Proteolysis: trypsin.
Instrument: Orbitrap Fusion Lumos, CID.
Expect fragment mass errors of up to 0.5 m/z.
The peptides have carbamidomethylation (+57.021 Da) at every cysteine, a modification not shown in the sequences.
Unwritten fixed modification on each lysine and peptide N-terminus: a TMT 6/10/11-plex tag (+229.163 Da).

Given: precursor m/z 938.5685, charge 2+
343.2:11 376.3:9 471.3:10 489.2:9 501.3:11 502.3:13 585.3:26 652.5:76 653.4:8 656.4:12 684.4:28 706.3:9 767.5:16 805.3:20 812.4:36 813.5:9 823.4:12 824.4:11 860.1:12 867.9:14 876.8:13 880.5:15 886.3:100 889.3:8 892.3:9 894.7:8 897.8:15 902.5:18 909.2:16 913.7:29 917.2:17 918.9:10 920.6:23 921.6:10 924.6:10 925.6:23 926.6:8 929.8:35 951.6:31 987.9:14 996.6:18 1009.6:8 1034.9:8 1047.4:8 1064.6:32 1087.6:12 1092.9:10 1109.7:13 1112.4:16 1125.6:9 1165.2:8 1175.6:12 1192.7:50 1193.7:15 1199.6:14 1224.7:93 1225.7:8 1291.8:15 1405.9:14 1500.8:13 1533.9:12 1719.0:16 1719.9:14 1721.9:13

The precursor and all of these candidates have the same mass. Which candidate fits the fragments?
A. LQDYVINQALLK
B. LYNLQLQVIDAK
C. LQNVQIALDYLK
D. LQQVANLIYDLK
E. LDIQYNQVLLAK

C

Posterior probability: 0.99
Interpreted peaks: [(376.3, "y1"), (489.2, "y2"), (652.5, "y3"), (880.5, "y5"), (951.6, "y6"), (1064.6, "y7"), (1192.7, "y8"), (1291.8, "y9"), (1405.9, "y10"), (1533.9, "y11"), (343.2, "b1"), (471.3, "b2"), (585.3, "b3"), (684.4, "b4"), (812.4, "b5"), (925.6, "b6"), (996.6, "b7"), (1109.7, "b8"), (1224.7, "b9"), (1500.8, "b11"), (656.4, "a4"), (767.5, "y4 or y11++"), (929.8, "parent-H2O++"), (653.4, "y3 M+1"), (813.5, "b5 M+1"), (926.6, "b6 M+1"), (1193.7, "y8 M+1"), (1225.7, "b9 M+1")]